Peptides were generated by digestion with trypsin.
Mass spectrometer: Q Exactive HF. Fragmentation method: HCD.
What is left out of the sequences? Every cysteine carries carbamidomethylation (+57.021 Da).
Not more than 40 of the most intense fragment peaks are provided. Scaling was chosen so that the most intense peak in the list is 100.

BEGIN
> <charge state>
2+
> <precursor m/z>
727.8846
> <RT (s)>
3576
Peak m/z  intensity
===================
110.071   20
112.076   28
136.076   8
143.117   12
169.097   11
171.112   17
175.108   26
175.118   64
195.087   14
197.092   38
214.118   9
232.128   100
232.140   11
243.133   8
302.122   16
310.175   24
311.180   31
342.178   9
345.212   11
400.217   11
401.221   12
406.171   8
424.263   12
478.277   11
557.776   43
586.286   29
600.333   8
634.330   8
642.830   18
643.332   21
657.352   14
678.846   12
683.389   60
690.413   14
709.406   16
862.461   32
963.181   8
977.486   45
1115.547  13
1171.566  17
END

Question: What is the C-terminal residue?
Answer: Arginine, R.

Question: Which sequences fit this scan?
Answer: VALGHDGDLTLTSR (high)

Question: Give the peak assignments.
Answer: 175.118 (y1), 977.486 (y9), 557.776 (y10^2+), 862.461 (y8), 586.286 (y11^2+), 643.332 (y12^2+ iso1), 110.071 (immonium H), 642.830 (y12^2+), 1171.566 (y11), 171.112 (b2), 690.413 (y6), 143.117 (a2), 478.277 (b5)